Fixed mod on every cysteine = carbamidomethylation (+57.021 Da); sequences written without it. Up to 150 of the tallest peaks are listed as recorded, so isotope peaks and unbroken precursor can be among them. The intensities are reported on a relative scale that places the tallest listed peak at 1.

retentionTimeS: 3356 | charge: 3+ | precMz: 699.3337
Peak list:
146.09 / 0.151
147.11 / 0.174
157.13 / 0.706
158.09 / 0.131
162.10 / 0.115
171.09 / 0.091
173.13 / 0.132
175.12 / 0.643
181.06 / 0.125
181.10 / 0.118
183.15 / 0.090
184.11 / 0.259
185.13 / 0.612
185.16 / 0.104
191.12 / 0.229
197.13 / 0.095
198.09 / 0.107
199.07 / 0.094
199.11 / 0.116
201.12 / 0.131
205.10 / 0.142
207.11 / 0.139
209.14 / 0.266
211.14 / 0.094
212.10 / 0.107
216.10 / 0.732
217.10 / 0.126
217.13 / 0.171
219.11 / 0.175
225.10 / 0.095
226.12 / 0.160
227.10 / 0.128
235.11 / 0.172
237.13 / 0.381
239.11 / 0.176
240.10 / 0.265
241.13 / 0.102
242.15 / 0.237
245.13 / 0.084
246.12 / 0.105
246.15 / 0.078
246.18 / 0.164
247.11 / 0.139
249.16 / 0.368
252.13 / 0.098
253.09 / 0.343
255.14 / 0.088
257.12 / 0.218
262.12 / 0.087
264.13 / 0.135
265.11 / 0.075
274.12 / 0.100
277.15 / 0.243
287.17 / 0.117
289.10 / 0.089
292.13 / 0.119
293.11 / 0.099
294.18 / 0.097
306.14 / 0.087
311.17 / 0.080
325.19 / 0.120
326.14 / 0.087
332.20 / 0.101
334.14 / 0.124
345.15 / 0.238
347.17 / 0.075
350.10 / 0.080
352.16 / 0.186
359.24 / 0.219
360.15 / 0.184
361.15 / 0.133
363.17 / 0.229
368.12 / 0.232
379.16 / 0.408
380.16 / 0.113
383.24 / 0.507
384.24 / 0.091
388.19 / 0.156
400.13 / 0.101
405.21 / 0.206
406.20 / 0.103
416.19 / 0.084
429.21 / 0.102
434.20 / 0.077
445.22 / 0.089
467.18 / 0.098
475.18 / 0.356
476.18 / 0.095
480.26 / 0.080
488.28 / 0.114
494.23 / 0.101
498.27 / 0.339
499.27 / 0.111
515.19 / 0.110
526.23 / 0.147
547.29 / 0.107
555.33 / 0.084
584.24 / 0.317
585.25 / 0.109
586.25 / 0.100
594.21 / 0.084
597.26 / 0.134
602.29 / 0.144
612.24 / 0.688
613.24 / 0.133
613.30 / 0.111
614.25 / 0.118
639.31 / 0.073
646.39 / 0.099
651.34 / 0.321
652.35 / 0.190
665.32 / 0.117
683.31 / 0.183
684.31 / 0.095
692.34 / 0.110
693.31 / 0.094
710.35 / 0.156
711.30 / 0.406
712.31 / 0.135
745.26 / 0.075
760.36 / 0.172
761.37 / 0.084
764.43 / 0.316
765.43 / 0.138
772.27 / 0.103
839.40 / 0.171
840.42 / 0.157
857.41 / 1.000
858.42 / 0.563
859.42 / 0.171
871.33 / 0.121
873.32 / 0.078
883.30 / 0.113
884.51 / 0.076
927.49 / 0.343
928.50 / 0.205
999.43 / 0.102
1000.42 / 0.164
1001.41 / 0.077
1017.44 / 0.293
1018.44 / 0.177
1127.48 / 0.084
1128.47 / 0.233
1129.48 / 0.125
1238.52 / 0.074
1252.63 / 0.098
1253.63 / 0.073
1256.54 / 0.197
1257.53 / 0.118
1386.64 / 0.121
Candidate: IAFSQYLQQCPFDDHVK (prob. 99%)
Mods: only the fixed ones; Elemental formula: C95H138N24O28S; Mass error: -1.9 ppm; Explained intensity: 44%; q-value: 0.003; From protein: Albumin (ALB, A0A6I9IHM8); Residues: 49-65; Protein's organism: Vicugna pacos; Cleavage: one end was not made by the enzyme; Order not fixed by the main ion series: I1-A2, L7-Q9
Peaks accounted for: {"147.11": "y1", "246.18": "y2", "383.24": "y3", "498.27": "y4", "613.30": "y5", "760.36": "y6", "857.41": "y7", "429.21": "y7^2+", "1017.44": "y8", "1386.64": "y11", "839.40": "y13^2+", "185.13": "b2", "332.20": "b3", "547.29": "b5", "710.35": "b6", "480.26": "y4-H2O", "241.13": "y4-NH3^2+", "999.43": "y8-H2O", "1000.42": "y8-NH3", "1127.48": "y9-H2O", "1128.47": "y9-NH3", "1256.54": "y10-NH3", "692.34": "b6-H2O", "157.13": "a2", "306.14": "internal AFS", "345.15": "internal FSQ-H2O", "352.16": "internal DHV", "360.15": "internal PFD", "361.15": "internal SQY-H2O", "363.17": "internal FSQ", "368.12": "internal DDH", "379.16": "internal SQY", "405.21": "internal QYL", "434.20": "internal AFSQ", "467.18": "internal DDHV", "475.18": "internal PFDD", "515.19": "internal FDDH", "526.23": "internal FSQY", "612.24": "internal PFDDH", "711.30": "internal PFDDHV", "380.16": "internal SQY 13C", "384.24": "y3 13C", "476.18": "internal PFDD 13C", "499.27": "y4 13C", "613.24": "internal PFDDH 13C", "712.31": "internal PFDDHV 13C", "761.37": "y6 13C", "858.42": "y7 13C", "859.42": "y7 13C2", "1018.44": "y8 13C", "1129.48": "y9-NH3 13C", "1257.53": "y10-NH3 13C"}

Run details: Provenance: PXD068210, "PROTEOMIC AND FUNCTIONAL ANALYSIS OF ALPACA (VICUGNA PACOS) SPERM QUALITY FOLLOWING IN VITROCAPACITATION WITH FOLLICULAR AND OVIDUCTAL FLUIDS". The biological source of the sample is Vicugna pacos. Conditions of this sample: material: follicular fluid; time: preovulatory (7-9 mm follicles). Proteins were digested with trypsin. Acquisition details: instrument Q Exactive, fragmentation HCD.